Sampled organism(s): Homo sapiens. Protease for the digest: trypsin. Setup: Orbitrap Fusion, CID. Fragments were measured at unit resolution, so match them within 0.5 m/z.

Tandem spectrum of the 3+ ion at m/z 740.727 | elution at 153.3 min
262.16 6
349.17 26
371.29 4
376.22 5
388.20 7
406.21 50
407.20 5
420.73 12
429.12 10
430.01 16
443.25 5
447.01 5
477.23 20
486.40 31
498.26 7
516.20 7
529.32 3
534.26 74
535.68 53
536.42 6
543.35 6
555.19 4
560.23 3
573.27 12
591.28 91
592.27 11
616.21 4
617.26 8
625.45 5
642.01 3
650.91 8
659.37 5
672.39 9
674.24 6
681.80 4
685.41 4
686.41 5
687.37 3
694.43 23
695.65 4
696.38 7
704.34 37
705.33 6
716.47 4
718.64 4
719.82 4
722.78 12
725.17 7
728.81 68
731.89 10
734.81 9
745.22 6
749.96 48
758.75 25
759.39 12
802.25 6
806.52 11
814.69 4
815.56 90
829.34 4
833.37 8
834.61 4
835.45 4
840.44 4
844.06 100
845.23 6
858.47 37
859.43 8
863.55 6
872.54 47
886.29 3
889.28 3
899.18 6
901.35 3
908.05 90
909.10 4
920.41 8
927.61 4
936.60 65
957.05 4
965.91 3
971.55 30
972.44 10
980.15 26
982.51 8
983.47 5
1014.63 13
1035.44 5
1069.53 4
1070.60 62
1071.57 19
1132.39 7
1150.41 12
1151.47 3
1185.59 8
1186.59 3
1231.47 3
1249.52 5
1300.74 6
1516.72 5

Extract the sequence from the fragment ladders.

The precursor ion at m/z 740.727 carries charge 3+, so its neutral mass is 2219.159 Da.

y series from the C-terminal end, starting value H2O + H+ (19.018):
y2 262.16: +243.14 = a gap (could be D + Q, or E + N, or G + W, or R + S, in either order)
y3 349.17: +87.01 = S
y4 406.21: +57.04 = G
y5 477.23: +71.02 = A
y6 534.26: +57.03 = G
y7 591.28: +57.02 = G
y8 704.34: +113.06 = L/I
y9 833.37: +129.03 = E
y10 920.41: +87.04 = S
y11 1035.44: +115.03 = D
y12 1150.41: +114.97 = D
y13 1249.52: +99.11 = V
Final y -> MH+: 970.65 = residues not identified by this step

Starting from a proton (1.007), the b series reads from the N-terminus:
b ion 543.35: +542.34 = residues not identified by this step
b ion 672.39: +129.04 = E
b ion 759.39: +87.00 = S
b ion 858.47: +99.08 = V
b ion 971.55: +113.08 = L/I
b ion 1070.60: +99.05 = V
b ion 1185.59: +114.99 = D
b ion 1300.74: +115.15 = D
b ion 1516.72: +215.98 = a gap (could be D + T, or E + S, in either order)

From these steps alone: {542.34}ESVLVDDSELGGAGS{243.14}. Any L could be I.

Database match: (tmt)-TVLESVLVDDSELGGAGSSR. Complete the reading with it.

542.34: (tmt)-TVL, 542.363 by calculation
243.14: SR, 243.133 by calculation
The whole peptide comes to 2219.148 Da, against 2219.159 measured.

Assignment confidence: 99%
Ions assigned:
262.16: y2
349.17: y3
406.21: y4
477.23: y5
534.26: y6
591.28: y7
704.34: y8
833.37: y9
920.41: y10
1035.44: y11
1150.41: y12
1249.52: y13
625.45: y13²⁺
681.80: y14²⁺
543.35: b3
672.39: b4
759.39: b5
858.47: b6
971.55: b7
486.40: b7²⁺
1070.60: b8
1185.59: b9
1300.74: b10
650.91: b10²⁺
694.43: b11²⁺
1516.72: b12
758.75: b12²⁺
815.56: b13²⁺
844.06: b14²⁺
872.54: b15²⁺
908.05: b16²⁺
936.60: b17²⁺
980.15: b18²⁺
388.20: y4-H2O
516.20: y6-H2O
573.27: y7-H2O
840.44: b6-H2O
749.96: b12-H2O²⁺
806.52: b13-H2O²⁺
1014.63: b19-H2O²⁺
722.78: y15-NH3²⁺ or y15-H2O²⁺
734.81: p-H2O³⁺
407.20: y4 M+1
592.27: y7 M+1
705.33: y8 M+1
859.43: b6 M+1
972.44: b7 M+1
1071.57: b8 M+1
1151.47: y12 M+1
1186.59: b9 M+1